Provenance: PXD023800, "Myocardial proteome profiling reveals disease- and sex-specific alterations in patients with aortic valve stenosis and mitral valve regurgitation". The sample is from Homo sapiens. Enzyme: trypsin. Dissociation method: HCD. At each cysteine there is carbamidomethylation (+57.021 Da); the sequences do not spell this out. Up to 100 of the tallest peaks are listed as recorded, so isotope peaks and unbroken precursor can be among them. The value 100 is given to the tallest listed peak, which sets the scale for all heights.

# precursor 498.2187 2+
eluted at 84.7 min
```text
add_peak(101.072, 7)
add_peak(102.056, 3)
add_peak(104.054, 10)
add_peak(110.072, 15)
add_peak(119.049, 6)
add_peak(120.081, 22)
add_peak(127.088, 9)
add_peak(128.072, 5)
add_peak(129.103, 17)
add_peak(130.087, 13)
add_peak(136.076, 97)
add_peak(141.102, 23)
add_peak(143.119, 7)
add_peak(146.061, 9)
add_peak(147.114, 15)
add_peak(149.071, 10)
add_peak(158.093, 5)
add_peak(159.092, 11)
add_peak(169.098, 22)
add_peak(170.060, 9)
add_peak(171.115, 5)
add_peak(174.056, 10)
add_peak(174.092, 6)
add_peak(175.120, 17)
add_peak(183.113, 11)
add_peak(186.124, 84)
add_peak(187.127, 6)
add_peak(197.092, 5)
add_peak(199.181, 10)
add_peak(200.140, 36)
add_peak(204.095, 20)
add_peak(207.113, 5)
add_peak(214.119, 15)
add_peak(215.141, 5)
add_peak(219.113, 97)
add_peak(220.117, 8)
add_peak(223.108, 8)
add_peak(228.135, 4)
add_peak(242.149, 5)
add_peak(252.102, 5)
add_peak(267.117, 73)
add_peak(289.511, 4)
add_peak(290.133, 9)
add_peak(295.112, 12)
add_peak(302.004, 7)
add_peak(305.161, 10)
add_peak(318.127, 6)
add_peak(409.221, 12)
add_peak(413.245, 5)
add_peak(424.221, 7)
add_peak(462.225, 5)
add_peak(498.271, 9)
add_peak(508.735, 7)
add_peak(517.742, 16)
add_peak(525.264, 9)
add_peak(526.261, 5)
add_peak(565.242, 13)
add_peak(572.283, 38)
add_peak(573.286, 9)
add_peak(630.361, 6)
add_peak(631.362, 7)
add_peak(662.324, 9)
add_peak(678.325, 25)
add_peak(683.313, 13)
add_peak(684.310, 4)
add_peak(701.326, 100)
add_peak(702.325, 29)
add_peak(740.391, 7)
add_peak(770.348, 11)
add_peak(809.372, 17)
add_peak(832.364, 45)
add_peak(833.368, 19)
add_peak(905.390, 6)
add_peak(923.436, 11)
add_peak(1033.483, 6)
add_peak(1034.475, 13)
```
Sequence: YMEYSFR
Assignment confidence: secure, 99%
Molecular formula: C46H62N10O13S
Calculated monoisotopic mass: 994.4219 Da
Precursor mass error: +1.0 ppm
Share of listed intensity explained: 41%
Bond coverage: 5 of 6
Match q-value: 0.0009
From protein: Titin (TTN, Q8WZ42)
Position in protein: 29735-29741
Order taken from the database: S5-F6
Matched peaks:
701.326,y5+
136.076,imm. Y
267.117,a2+
832.364,y6+
572.283,y4+
702.325,y5+ isotope
120.081,imm. F
833.368,y6+ isotope
175.120,y1+
683.313,y5-H2O+
409.221,y3+
295.112,b2+
104.054,imm. M
305.161,y2-NH3+
573.286,y4+ isotope
158.093,y1-NH3+
102.056,imm. E